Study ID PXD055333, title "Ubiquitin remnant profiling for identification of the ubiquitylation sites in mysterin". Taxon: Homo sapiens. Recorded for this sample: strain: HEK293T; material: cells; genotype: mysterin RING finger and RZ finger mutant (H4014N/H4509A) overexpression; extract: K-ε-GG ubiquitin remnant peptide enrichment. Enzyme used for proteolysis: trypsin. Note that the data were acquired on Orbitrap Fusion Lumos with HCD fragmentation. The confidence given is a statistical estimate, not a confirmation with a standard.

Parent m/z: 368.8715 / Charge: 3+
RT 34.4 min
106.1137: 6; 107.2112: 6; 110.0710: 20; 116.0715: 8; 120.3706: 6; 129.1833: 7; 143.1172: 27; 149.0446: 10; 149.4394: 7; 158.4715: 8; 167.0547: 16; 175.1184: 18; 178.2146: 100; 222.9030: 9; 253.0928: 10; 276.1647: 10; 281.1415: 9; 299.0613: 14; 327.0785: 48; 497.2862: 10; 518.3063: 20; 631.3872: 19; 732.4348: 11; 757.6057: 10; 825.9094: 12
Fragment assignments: 175.1184 [y1 +R] | 276.1647 [y2 +T] | 518.3063 [y3 +K(gg)] | 631.3872 [y4 +L] | 732.4348 [y5 +T] | 143.1172 [a2]
Candidate: AVDSTLK(gg)TR
Confidence in the match: 99%
Precursor error: -0.7 ppm; Cleavages seen: 5 of 8; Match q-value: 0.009; Protein: Dual E2 ubiquitin-conjugating enzyme/E3 ubiquitin-protein ligase BIRC6 (BIRC6, Q9NR09); Position in protein: 3140-3148; Organism: Homo sapiens; Neutral mass: 1103.593 Da